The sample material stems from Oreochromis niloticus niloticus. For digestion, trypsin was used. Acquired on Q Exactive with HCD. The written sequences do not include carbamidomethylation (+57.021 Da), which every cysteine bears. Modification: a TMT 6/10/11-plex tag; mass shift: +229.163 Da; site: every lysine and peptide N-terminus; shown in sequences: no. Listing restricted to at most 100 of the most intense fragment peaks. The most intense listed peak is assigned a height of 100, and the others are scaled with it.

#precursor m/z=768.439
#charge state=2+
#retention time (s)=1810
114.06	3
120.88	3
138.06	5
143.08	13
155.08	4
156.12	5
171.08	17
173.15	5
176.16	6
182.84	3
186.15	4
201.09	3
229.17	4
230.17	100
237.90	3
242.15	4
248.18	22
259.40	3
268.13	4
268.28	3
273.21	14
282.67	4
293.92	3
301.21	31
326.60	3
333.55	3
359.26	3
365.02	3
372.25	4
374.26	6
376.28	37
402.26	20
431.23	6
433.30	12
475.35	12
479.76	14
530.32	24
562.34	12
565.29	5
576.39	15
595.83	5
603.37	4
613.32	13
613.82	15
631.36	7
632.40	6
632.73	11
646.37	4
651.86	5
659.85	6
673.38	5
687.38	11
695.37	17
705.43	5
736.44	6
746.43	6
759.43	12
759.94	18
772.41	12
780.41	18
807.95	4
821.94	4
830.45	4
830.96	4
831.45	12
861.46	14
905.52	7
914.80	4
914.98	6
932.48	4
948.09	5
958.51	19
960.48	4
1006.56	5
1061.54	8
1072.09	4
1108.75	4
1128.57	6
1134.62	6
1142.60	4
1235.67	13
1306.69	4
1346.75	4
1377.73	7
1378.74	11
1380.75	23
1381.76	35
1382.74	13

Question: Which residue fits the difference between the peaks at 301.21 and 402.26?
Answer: Between the peaks lies a gap of 101.05, matching threonine (T), for which the residue mass is 101.05.

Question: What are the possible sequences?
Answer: ATQTAEETVK
How sure: confident
Other contenders: none found

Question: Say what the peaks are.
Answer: 376.28 (y1) | 475.35 (y2) | 576.39 (y3) | 705.43 (y4) | 905.52 (y6) | 1006.56 (y7) | 1134.62 (y8) | 1235.67 (y9) | 301.21 (b1) | 402.26 (b2) | 530.32 (b3) | 631.36 (b4) | 831.45 (b6) | 1061.54 (b8) | 1142.60 (b9-H2O) | 273.21 (a1) | 374.26 (a2) | 603.37 (a4) | 759.43 (precursor-H2O^2) | 230.17 (tag ion) | 759.94 (precursor-H2O^2 iso1)

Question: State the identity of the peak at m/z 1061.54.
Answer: m/z 1061.54: b8, the first 8 residues (ATQTAEET), charge 1+.

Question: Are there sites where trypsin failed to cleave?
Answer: None present.

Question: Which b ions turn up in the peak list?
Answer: b1, b2, b3, b4, b6 and b8.

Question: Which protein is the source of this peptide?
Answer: Putative apolipoprotein A4b (apoa4b.2, I3KGU7), residues 43 to 52.